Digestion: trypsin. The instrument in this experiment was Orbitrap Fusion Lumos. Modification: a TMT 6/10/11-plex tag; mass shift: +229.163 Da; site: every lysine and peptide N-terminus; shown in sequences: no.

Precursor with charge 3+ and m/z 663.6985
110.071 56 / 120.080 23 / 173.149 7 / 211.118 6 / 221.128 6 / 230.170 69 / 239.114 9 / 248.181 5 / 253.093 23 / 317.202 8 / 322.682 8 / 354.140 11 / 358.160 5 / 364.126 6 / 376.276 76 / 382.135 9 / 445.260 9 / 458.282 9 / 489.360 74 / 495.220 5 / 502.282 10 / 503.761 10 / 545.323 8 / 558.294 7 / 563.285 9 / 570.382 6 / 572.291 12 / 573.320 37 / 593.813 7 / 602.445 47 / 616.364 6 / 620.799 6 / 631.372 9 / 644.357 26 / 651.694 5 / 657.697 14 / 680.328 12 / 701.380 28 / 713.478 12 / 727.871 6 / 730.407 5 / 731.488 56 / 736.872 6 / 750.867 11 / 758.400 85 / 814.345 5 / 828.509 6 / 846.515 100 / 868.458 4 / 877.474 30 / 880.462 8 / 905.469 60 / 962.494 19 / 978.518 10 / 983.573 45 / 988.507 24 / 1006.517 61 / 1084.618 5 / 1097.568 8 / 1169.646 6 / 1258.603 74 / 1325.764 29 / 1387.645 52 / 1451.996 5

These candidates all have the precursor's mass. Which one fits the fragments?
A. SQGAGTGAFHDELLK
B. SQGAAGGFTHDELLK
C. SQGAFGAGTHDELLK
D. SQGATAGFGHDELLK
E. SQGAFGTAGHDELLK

Answer: B

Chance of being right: 99%
Explained peaks:
376.28: y1
489.36: y2
602.45: y3
731.49: y4
846.52: y5
983.57: y6
1084.62: y7
317.20: b1
445.26: b2
502.28: b3
573.32: b4
644.36: b5
701.38: b6
758.40: b7
905.47: b8
1006.52: b9
572.29: b10(2+)
1258.60: b11
1387.65: b12
750.87: b13(2+)
713.48: y4-H2O
828.51: y5-H2O
988.51: b9-H2O
563.29: b10-H2O(2+)
620.80: b11-H2O(2+)
545.32: a4
616.36: a5
730.41: a7
877.47: a8
978.52: a9
657.70: prec-H2O(3+)
211.12: internal TH-CO
239.11: internal TH
253.09: internal HD
354.14: internal THD
358.16: internal DEL
364.13: internal HDE-H2O
382.14: internal HDE
495.22: internal HDEL
110.07: imm. H
120.08: imm. F
230.17: intact tag